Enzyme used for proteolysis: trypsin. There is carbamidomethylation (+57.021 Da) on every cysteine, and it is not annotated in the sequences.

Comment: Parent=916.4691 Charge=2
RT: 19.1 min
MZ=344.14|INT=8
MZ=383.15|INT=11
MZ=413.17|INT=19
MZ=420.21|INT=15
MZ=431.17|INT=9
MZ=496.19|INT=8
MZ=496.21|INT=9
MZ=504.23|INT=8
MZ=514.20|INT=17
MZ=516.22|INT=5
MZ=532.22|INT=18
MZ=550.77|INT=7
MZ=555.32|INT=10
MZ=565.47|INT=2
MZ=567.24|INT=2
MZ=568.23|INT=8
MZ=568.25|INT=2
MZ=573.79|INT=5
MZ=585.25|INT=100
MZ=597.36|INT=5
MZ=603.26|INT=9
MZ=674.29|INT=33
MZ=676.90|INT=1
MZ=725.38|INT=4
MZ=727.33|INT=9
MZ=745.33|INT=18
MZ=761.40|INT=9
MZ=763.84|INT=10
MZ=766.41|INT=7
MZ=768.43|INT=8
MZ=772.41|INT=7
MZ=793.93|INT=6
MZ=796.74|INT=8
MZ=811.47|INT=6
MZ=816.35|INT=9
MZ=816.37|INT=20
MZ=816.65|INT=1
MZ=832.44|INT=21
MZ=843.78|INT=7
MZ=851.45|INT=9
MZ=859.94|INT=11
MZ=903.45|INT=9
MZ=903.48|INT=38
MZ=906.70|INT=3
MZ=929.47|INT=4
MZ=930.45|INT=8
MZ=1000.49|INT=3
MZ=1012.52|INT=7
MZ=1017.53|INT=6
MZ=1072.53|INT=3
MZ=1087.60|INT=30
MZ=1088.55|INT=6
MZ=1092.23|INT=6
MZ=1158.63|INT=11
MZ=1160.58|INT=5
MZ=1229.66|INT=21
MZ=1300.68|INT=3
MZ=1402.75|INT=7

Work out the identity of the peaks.
b6-H2O at 585.25 | y9 at 903.48 | b7 at 674.29 | y11 at 1087.60 | y13 at 1229.66 | y8 at 832.44 | b9 at 816.37 | b4-H2O at 413.17 | b5 at 532.22 | b8 at 745.33 | y4 at 420.21 | y18^2 at 859.94 | y12 at 1158.63 | y7 at 761.40 | b4 at 431.17 | b6 at 603.26 | b8-H2O at 727.33 | b3 at 344.14 | a5 at 504.23 | b10 at 929.47 | b11 at 1000.49

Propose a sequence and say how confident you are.
[Acetyl]-ATESTAAAAIAAELVSADK 99%